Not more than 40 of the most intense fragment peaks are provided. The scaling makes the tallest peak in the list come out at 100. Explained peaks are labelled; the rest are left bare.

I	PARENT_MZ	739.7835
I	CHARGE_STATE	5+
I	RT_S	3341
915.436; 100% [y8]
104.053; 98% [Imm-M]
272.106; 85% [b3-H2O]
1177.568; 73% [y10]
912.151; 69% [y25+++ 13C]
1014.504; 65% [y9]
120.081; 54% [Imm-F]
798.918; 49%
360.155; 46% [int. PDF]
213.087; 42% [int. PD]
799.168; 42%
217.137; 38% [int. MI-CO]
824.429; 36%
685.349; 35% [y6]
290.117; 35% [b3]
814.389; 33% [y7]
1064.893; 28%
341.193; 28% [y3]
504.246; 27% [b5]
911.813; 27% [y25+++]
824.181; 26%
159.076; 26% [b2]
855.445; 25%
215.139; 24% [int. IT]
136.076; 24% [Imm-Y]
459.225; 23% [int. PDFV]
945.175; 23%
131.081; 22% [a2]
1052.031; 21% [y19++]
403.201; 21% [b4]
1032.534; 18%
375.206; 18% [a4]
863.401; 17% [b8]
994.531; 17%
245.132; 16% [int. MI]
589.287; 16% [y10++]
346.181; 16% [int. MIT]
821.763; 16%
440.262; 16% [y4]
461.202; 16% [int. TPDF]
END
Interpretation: ASMITPDFVGLTFLVHAGKNFATVYVTENMVGHK
How sure: very likely, 90%
Modifications: none; Chemical formula: C169H260N42O47S2; Monoisotopic mass: 3693.8687 Da; Mass error: +3.3 ppm; Matched intensity: 80%; Bonds covered: 14 of 33; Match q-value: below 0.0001; Stretches of unproven order: A1-S2, P6-F8, G10-V15, H16-V24, N29-M30, G32-K34

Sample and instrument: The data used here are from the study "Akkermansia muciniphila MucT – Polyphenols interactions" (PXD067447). In terms of species, the sample is from Akkermansia muciniphila ATCC BAA-835. Recorded for this sample: strain: MucT (ATCC BAA-835); material: cells; medium: basal medium; treatment: vehicle control; time: 21 h. Peptides were produced with trypsin as the protease. These are HCD spectra acquired on Orbitrap Exploris 480.